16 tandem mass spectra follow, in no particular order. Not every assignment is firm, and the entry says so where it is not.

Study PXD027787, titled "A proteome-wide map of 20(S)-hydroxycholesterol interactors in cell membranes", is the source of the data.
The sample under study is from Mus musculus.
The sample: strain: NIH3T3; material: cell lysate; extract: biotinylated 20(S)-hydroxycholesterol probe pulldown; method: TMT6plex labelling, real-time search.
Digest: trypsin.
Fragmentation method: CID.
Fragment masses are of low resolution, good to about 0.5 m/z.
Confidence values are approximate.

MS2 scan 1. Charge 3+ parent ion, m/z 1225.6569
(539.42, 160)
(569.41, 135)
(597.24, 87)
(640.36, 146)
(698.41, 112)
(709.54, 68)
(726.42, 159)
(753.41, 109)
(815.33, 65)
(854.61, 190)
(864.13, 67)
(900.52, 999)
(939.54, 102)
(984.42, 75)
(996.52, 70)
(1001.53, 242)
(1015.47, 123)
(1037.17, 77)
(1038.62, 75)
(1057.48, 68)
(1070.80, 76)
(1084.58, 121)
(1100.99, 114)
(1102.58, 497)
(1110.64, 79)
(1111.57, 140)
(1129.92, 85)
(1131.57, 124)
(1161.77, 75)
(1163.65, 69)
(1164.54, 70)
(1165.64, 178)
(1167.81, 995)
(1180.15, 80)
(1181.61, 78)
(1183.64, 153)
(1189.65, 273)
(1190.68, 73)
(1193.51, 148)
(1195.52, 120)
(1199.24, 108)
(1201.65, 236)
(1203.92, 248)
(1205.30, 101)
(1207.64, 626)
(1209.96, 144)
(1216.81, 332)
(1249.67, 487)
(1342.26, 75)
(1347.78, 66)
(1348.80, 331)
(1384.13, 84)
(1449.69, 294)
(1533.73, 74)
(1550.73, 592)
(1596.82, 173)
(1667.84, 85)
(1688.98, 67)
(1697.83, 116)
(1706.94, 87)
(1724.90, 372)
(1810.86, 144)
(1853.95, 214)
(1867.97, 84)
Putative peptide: [TMT6plex]-EIM[Oxidation]AEIYK[TMT6plex]NGPVEGAFTVFSDFLTYK[TMT6plex] at M+2
Posterior probability: 90%
Other contenders: [TMT6plex]-EIM[Oxidation]AEIYK[TMT6plex]N[Deamidated]GPVEGAFTVFSDFLTYK[TMT6plex] at M+1 (confidence 10%)
Either deamidation, or the instrument picked a heavier isotope.
Molecular formula: C163[13C]12H265N32[15N]3O48S; Explained intensity: 36%
Fragment assignments under the best match: y2 539.42, y3 640.36, y4 753.41, y5 900.52, y6 1015.47, y7-H2O 1084.58, y7 1102.58, y18^2+ 1111.57, y8 1249.67, y9 1348.80, y10 1449.69, y11 1596.82, y12 1667.84, y13 1724.90, y14 1853.95

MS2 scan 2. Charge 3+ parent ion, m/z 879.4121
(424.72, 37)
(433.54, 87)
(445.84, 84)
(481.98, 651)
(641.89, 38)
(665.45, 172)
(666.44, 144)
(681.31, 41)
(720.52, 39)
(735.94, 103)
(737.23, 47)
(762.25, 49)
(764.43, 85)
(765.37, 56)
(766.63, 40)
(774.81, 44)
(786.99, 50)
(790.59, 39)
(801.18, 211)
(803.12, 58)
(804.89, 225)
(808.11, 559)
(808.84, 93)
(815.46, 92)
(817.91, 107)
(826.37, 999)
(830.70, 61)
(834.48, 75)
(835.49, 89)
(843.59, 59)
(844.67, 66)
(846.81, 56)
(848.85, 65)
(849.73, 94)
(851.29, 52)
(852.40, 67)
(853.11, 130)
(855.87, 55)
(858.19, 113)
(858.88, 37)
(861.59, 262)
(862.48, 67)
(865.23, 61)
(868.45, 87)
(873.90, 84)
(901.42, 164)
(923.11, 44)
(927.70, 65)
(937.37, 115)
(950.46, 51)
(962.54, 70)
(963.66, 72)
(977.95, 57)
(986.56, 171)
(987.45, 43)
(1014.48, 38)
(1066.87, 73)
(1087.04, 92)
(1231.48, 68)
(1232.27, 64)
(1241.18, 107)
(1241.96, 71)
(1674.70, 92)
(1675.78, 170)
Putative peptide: [TMT6plex]-YRNPSN[Deamidated]C[Carbamidomethyl]YGEESNAVC[Carbamidomethyl]EK[TMT6plex]
Posterior probability: 75%
Other contenders: [TMT6plex]-YRN[Deamidated]PSNC[Carbamidomethyl]YGEESNAVC[Carbamidomethyl]EK[TMT6plex] (confidence 10%); [TMT6plex]-YRNPSNC[Carbamidomethyl]YGEESN[Deamidated]AVC[Carbamidomethyl]EK[TMT6plex] (confidence 5%)
The fragments leave the site open.
Fragment assignments under the best match: b6^2+ 481.98, y3 665.45, y4 764.43, b11^2+ 801.18, y5 835.49, b12^2+ 844.67, b13^2+ 901.42, b14^2+ 937.37, b6 962.54, b15^2+ 986.56, y12 1674.70

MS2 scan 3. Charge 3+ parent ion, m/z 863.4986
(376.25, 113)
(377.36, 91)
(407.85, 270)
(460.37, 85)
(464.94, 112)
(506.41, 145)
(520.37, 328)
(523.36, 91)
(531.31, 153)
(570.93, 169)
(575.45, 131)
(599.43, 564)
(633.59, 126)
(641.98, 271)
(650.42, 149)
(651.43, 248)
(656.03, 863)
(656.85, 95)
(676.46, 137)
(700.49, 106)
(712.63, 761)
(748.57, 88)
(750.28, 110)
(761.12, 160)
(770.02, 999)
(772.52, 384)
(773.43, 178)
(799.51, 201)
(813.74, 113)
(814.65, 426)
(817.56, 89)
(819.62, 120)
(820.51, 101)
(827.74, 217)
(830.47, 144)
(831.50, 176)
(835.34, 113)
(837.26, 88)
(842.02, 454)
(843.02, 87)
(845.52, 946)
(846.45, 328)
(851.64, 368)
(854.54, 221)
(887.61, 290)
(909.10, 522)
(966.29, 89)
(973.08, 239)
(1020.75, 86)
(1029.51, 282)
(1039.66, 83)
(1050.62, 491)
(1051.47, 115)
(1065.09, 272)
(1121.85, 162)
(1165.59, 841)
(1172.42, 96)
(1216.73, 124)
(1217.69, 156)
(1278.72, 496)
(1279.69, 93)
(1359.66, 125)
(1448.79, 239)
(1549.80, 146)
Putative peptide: [TMT6plex]-K[TMT6plex]LNPQTGLIDYDQLALTAR
Posterior probability: 99%
Other contenders: none found
Molecular formula: C110[13C]8H196N28[15N]2O34; Explained intensity: 65%; Peptide ends: one end was not made by the enzyme
Fragment assignments: b3^2+ 407.85, y4 460.37, b5^2+ 520.37, y5 531.31, b6^2+ 570.93, b7^2+ 599.43, b8^2+ 656.03, b2 700.49, b9^2+ 712.63, b10-H2O^2+ 761.12, b10^2+ 770.02, y7 772.52, y7 iso1 773.43, b3 814.65, y15-H2O^2+ 830.47, b11^2+ 851.64, y8 887.61, b12^2+ 909.10, b13^2+ 973.08, b14-H2O^2+ 1020.75, b14^2+ 1029.51, b5 1039.66, y9 1050.62, y9 iso1 1051.47, b15^2+ 1065.09, b16^2+ 1121.85, y10 1165.59, b17^2+ 1172.42, y11 1278.72, y11 iso1 1279.69, y13 1448.79, y14 1549.80

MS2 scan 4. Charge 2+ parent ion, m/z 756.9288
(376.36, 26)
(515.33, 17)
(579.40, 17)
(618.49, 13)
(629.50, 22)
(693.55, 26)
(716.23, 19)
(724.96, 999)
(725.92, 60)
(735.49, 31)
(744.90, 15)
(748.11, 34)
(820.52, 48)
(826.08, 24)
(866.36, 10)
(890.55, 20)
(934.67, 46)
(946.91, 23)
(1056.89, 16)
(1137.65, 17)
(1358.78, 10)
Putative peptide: [TMT6plex]-SFLQDM[Oxidation]GLK[TMT6plex]
Posterior probability: 45%
Other contenders: none found
Fragment assignments: y1 376.36, y4 693.55, prec-H2O^2+ 748.11, b5 820.52, b8 1137.65

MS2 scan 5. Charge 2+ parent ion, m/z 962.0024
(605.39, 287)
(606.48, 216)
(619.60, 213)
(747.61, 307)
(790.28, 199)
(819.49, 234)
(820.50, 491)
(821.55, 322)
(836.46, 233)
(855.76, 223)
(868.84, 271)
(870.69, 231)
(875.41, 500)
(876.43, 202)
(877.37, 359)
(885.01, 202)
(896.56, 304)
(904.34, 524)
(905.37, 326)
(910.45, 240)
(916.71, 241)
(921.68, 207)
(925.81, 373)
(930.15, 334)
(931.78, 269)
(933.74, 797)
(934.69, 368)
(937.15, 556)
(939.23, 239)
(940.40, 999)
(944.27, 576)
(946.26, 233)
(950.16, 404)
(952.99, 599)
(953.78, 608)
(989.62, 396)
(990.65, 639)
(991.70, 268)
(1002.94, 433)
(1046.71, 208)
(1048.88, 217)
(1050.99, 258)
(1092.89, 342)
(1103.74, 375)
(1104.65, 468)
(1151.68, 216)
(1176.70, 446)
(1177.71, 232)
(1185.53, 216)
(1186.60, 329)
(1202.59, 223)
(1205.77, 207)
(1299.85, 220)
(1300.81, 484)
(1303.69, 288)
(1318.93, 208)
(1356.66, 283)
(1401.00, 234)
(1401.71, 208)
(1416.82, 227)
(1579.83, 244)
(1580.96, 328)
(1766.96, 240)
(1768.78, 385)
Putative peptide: none found

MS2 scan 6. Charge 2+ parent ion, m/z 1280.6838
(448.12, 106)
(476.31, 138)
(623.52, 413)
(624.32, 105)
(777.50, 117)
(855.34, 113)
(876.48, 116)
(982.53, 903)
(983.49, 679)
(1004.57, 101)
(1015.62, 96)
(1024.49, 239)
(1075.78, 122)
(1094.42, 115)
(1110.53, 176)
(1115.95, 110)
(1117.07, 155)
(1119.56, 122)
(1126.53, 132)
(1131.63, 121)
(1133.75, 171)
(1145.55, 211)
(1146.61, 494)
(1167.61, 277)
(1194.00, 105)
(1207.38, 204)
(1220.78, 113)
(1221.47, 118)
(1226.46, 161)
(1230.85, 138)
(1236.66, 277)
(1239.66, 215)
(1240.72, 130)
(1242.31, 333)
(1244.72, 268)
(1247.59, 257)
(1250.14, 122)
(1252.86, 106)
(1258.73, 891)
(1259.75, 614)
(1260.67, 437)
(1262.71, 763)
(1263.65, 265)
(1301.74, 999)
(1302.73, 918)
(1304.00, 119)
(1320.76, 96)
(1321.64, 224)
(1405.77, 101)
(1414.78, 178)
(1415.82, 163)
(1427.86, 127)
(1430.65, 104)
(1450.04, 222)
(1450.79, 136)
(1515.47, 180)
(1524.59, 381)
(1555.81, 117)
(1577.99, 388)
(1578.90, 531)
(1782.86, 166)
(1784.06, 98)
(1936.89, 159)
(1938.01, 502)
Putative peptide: [TMT6plex]-FVFPFDYLPAEQVC[Carbamidomethyl]AVAK[TMT6plex] at M+1
Posterior probability: 55%
Other contenders: none found
Fragment assignments: b2 476.31, b3 623.52, y5 777.50, y6 876.48, b6 982.53, b6 iso1 983.49, y7 1004.57, y8 1133.75, b7 1145.55, a8 1230.85, b8 1258.73, b8 iso1 1259.75, y10 1301.74, y10 iso1 1302.73, y11 1414.78, y11 iso1 1415.82, b11 1555.81, y12 1577.99, b13 1782.86, y15 1936.89

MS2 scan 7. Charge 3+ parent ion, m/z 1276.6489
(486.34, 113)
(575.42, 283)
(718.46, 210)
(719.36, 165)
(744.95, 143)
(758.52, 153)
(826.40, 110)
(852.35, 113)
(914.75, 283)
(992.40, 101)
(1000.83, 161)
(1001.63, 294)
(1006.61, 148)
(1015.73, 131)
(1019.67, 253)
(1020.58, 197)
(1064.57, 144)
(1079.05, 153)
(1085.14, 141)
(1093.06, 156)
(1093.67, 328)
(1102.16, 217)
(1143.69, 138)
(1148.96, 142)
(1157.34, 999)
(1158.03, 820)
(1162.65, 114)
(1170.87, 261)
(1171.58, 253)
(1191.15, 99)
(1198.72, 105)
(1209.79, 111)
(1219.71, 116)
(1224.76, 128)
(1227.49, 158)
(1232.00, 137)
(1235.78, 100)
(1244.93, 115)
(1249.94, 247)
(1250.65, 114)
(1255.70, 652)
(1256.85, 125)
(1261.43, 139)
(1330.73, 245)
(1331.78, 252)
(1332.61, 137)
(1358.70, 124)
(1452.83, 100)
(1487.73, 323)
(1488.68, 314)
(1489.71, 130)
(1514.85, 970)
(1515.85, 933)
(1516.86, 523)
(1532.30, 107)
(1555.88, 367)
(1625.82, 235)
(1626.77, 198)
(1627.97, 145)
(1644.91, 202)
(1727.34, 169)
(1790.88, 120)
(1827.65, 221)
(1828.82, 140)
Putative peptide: [TMT6plex]-FILDGWHEMEPENPLFQPSPSMNNLVAQK[TMT6plex] at M+1
Posterior probability: 65%
Other contenders: [TMT6plex]-FILDGWHEMEPEN[Deamidated]PLFQPSPSMNNLVAQK[TMT6plex] (confidence 5%); [TMT6plex]-FILDGWHEMEPENPLFQ[Deamidated]PSPSMNNLVAQK[TMT6plex] (confidence 5%)
Fragment assignments under the best match: y2-H2O 486.34, y3 575.42, b4 718.46, y16^2+ 1000.83, y7 1015.73, b15^2+ 1019.67, b16^2+ 1093.06, b17^2+ 1157.34, y19^2+ 1170.87, y10 1330.73, y10 iso1 1331.78, b9 1358.70, b10 1487.73, b10 iso1 1488.68, y12 1514.85, y12 iso1 1515.85, y13-NH3 1625.82

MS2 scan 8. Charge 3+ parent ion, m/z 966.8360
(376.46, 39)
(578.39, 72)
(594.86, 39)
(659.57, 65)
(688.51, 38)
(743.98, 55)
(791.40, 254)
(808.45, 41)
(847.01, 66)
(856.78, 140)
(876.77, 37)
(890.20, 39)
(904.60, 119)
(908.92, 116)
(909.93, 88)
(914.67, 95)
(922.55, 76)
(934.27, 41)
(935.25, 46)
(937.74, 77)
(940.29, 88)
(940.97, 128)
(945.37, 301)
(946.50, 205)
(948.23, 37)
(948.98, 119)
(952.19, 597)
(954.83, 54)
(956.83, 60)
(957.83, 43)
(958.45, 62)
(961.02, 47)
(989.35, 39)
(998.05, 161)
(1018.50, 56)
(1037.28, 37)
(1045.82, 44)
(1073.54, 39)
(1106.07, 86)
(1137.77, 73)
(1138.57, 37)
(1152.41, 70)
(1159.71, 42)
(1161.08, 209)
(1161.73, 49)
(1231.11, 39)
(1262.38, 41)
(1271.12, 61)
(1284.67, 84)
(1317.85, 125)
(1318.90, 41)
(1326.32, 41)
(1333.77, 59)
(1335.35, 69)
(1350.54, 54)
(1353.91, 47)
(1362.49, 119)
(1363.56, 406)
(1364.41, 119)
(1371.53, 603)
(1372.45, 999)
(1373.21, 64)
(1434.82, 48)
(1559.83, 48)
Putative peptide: unknown

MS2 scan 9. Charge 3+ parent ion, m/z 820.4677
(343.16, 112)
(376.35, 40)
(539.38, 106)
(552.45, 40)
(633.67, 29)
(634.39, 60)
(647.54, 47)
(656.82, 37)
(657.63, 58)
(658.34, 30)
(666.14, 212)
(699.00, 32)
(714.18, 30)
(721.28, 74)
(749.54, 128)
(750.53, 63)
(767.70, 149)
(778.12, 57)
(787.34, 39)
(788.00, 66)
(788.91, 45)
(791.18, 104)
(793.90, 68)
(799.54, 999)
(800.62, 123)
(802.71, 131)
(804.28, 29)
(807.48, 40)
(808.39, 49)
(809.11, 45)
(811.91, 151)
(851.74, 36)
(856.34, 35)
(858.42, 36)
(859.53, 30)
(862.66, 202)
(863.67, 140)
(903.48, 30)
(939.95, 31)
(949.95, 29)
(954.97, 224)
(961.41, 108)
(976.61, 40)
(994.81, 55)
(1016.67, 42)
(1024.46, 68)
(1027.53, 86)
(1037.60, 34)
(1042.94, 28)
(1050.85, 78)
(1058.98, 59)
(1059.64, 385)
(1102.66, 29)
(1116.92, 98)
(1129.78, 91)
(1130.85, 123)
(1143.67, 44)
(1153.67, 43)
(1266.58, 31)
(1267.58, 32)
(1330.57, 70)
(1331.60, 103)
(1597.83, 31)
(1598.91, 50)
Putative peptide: [TMT6plex]-IPVPILPGLPM[Oxidation]NNHGNYIVR
Posterior probability: 35%
Other contenders: none found
Fragment assignments: b1 343.16, b3 539.38, y11^2+ 666.14, y6 721.28, b5 749.54, b5 iso1 750.53, y14-NH3^2+ 791.18, y14^2+ 799.54, y7 858.42, b6 862.66, b6 iso1 863.67, y17^2+ 961.41, b8 1016.67, b9 1129.78, y11 1330.57, y14 1597.83

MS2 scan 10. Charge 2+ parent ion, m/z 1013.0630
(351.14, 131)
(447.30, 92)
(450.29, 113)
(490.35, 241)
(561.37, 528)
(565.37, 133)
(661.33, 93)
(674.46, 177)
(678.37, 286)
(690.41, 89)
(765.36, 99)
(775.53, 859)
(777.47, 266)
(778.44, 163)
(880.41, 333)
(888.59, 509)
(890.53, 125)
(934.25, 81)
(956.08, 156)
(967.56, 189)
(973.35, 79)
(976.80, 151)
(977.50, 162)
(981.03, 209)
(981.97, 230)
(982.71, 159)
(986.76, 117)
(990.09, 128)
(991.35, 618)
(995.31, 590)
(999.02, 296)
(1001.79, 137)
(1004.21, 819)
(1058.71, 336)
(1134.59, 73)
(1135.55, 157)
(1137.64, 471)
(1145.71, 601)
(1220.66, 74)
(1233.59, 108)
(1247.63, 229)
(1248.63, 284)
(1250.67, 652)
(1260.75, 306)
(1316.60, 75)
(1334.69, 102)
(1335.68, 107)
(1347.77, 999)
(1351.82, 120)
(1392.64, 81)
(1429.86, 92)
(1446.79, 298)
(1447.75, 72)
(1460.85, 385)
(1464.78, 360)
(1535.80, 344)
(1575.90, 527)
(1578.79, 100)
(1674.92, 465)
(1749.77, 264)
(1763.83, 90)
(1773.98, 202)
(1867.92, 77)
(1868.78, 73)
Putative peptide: NHVVDISDSGLITIAGGK[TMT6plex]
Posterior probability: 99%
Other contenders: none found
Molecular formula: C85[13C]4H150N23[15N]O29; Explained intensity: 68%
Fragment assignments: b3 351.14, b4 450.29, y3 490.35, y4 561.37, b5 565.37, b6-NH3 661.33, y5 674.46, b6 678.37, b7 765.36, y6 775.53, b8 880.41, y7 888.59, y17^2+ 956.08, b9 967.56, y8 1001.79, prec-H2O^2+ 1004.21, y9 1058.71, b11 1137.64, y10 1145.71, b12-NH3 1233.59, b12 1250.67, y11 1260.75, b13-NH3 1334.69, b13-NH3 iso1 1335.68, y12 1347.77, b13 1351.82, b14-H2O 1446.79, y13 1460.85, b14 1464.78, b15 1535.80, y14 1575.90, y15 1674.92, y16 1773.98

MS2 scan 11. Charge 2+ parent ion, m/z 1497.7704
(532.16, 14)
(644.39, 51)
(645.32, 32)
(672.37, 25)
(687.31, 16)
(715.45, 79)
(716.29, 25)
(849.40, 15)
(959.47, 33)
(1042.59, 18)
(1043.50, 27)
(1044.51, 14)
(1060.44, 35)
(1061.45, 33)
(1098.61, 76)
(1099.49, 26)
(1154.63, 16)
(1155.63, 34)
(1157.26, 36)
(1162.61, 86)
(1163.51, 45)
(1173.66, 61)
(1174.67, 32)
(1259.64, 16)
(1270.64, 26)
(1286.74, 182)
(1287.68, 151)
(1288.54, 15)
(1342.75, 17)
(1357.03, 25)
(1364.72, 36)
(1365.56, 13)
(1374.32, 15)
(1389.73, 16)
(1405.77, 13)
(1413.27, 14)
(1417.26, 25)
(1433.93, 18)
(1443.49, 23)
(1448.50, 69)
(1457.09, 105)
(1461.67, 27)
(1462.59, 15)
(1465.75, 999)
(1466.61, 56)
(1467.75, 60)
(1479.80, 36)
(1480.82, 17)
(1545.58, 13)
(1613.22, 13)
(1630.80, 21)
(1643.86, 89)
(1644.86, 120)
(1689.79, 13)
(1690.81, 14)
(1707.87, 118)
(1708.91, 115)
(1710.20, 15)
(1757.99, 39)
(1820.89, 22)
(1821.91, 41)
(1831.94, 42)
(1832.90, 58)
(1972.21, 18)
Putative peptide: [TMT6plex]-DNGQAPFTIIPVFSDLSILGM[Oxidation]EPMR at M+1
Posterior probability: 80%
Other contenders: [TMT6plex]-DNGQAPFTIIPVFSDLSILGMEPM[Oxidation]R at M+1 (confidence 10%)
The fragments leave the site open.
Fragment assignments under the best match: b4 644.39, b5 715.45, b5 iso1 716.29, y7 849.40, b7 959.47, b8-H2O 1042.59, b8-NH3 1043.50, b8-NH3 iso1 1044.51, b8 1060.44, b9-H2O 1155.63, y10 1162.61, y10 iso1 1163.51, b9 1173.66, b9 iso1 1174.67, b10 1286.74, b10 iso1 1287.68, y12 1364.72, y12 iso1 1365.56, b12-NH3 1465.75, b12-NH3 iso1 1466.61, y15 1707.87, y15 iso1 1708.91, y16 1820.89, b15 1831.94, b15 iso1 1832.90

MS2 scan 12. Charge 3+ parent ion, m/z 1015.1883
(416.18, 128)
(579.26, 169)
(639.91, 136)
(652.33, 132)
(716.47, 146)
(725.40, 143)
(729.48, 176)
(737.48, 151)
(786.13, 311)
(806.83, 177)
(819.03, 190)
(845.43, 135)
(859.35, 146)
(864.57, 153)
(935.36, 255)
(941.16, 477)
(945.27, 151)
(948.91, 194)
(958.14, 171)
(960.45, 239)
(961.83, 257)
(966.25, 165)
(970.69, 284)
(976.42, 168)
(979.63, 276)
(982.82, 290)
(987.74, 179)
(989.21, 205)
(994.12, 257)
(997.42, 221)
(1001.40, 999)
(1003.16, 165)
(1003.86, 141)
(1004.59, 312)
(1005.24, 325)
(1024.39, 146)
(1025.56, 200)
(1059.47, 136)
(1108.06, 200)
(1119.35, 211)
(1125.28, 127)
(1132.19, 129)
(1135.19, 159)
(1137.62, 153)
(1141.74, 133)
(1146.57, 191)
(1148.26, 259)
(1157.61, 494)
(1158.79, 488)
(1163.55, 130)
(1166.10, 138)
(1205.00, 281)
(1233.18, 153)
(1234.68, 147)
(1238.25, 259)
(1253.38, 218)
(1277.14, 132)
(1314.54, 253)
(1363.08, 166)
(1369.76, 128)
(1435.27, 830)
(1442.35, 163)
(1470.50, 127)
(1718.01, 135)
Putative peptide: [TMT6plex]-APQLGGSFAVWGGLFSTIDC[Carbamidomethyl]SM[Oxidation]VQIR at M+1
Posterior probability: 75%
Other contenders: none found
Fragment assignments: y3 416.18, b13^2+ 729.48, b14^2+ 786.13, b15^2+ 859.35, b8 987.74, b18-H2O^2+ 1001.40, y8 1024.39, y9 1137.62, b10 1157.61, b15 1718.01

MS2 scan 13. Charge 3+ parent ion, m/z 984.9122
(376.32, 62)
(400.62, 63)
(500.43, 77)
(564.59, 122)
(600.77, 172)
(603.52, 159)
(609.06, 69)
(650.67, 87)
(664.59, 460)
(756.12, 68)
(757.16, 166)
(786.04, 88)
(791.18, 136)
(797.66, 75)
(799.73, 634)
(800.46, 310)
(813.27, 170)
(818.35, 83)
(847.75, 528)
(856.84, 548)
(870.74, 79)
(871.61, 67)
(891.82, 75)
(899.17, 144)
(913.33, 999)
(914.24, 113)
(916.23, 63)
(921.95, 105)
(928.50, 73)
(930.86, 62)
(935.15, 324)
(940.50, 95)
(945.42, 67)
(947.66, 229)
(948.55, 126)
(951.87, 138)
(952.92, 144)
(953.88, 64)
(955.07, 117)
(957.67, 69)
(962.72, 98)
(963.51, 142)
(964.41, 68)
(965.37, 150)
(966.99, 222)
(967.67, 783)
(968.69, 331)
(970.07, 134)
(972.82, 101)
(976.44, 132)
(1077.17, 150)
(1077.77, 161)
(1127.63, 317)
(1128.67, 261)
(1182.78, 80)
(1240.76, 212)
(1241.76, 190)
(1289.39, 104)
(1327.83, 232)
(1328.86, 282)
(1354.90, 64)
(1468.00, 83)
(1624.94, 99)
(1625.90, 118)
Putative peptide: [TMT6plex]-SEK[TMT6plex]PVSIQPSSILC[Carbamidomethyl]PAPVLNK[TMT6plex] at M+1
Posterior probability: 95%
Other contenders: none found
Molecular formula: C124[13C]12H230N29[15N]3O37S; Explained intensity: 57%
Fragment assignments: y1 376.32, b5^2+ 500.43, y8^2+ 564.59, y3 603.52, b8^2+ 664.59, b11-H2O^2+ 791.18, y5 or b11^2+ 799.73, y13^2+ 813.27, b12-H2O^2+ 847.75, b12^2+ 856.84, y6 870.74, b13^2+ 913.33, y7 967.67, y7 iso1 968.69, b16^2+ 1077.17, y8 1127.63, y8 iso1 1128.67, b7-NH3 1182.78, y9 1240.76, y9 iso1 1241.76, b8 1327.83, y13 1624.94, y13 iso1 1625.90

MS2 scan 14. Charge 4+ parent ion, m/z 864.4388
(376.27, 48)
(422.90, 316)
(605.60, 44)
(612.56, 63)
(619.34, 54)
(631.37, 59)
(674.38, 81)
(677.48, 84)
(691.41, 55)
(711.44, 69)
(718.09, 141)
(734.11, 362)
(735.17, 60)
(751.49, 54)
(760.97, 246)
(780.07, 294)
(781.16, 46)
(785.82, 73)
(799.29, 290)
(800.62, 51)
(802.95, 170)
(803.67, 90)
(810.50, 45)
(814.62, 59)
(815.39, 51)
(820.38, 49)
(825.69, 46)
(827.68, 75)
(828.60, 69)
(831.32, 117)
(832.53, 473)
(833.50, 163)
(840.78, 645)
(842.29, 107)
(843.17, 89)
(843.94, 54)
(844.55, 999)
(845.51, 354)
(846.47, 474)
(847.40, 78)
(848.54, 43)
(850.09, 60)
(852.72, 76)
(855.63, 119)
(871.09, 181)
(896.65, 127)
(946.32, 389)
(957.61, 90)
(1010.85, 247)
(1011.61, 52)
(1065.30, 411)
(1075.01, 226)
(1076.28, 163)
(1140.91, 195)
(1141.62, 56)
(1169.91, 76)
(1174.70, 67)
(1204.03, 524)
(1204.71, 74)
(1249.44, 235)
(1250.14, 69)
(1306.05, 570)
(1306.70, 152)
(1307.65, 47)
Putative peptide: [TMT6plex]-ETNK[TMT6plex]YEGWPEVVEMEGC[Carbamidomethyl]IPQK[TMT6plex]QD at M+1
Posterior probability: 98%
Other contenders: none found
Molecular formula: C143[13C]12H240N33[15N]3O48S2; Explained intensity: 44%
Fragment assignments: y5^2+ 422.90, b6^2+ 612.56, y3 619.34, y10^2+ 718.09, b8^2+ 734.11, y5 844.55, y5 iso1 845.51, b11^2+ 896.65, b12^2+ or y14^2+ 946.32, y6 957.61, b13^2+ 1010.85, b21^3+ 1065.30, b14^2+ 1076.28, b15^2+ 1140.91, y8 1174.70, b17^2+ 1249.44, b18^2+ 1306.05

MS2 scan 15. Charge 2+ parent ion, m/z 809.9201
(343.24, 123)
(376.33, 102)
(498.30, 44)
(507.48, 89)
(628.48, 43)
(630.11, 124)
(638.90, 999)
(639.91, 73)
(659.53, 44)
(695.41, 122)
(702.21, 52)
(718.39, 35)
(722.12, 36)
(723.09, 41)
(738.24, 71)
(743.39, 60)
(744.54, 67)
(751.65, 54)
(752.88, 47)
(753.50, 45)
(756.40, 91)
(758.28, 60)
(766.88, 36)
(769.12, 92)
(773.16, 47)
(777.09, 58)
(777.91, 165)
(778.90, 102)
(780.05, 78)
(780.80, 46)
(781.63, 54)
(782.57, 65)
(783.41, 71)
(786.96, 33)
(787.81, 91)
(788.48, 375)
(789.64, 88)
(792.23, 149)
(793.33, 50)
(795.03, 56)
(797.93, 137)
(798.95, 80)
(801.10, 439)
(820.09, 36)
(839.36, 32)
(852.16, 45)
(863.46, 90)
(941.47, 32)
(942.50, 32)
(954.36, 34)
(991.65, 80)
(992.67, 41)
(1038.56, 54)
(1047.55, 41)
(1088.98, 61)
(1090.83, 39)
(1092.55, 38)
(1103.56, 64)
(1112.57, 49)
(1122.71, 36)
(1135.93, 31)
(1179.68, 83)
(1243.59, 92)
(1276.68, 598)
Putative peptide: NDIPSTQENLMK[TMT6plex]
Posterior probability: 99%
Other contenders: none found
Molecular formula: C65[13C]4H116N17[15N]O24S; Explained intensity: 51%
Fragment assignments: b3 343.24, y1 376.33, y2 507.48, b6 628.48, y9-H2O^2+ 630.11, y9^2+ 638.90, y10^2+ 695.41, b7 756.40, prec-H2O^2+ 801.10, y5 863.46, y6 991.65, y6 iso1 992.67, y7 1092.55, b10 1112.57, y8 1179.68, b11 1243.59, y9 1276.68

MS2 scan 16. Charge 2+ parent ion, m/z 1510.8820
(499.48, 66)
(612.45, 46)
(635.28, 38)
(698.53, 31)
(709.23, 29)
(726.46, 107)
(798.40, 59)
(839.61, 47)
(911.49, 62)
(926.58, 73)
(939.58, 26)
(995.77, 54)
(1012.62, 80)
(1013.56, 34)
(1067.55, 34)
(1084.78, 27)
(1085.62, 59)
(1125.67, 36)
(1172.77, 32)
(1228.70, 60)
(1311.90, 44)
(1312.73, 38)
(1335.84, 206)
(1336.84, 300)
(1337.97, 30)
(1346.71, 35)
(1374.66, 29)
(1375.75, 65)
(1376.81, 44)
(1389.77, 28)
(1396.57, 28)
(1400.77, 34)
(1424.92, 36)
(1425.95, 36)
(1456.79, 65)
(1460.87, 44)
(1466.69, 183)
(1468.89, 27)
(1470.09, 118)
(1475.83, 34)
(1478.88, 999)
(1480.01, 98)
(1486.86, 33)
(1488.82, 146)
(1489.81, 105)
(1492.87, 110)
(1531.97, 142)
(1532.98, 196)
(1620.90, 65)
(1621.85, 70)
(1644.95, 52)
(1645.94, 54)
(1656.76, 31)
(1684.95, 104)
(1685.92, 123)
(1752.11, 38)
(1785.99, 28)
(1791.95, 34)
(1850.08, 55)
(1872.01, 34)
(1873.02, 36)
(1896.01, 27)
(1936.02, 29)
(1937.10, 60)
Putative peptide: [TMT6plex]-GVILNISSASGM[Oxidation]LPVPLLTIYSATK[TMT6plex] at M+1
Posterior probability: 99%
Other contenders: none found
Molecular formula: C132[13C]8H237N29[15N]2O39S; Explained intensity: 38%
Fragment assignments: b3 499.48, b4 612.45, y4 635.28, a5 698.53, b5 726.46, y5 798.40, b6 839.61, y6 911.49, b7 926.58, y7 1012.62, b9-NH3 1067.55, b9 1084.78, y8 1125.67, b11 1228.70, y10 1335.84, b12 1375.75, b12 iso1 1376.81, a13 1460.87, b13 1488.82, b13 iso1 1489.81, y12 1531.97, y13 1644.95, y13 iso1 1645.94, b15 1684.95, b15 iso1 1685.92, y14 1791.95, y16 1936.02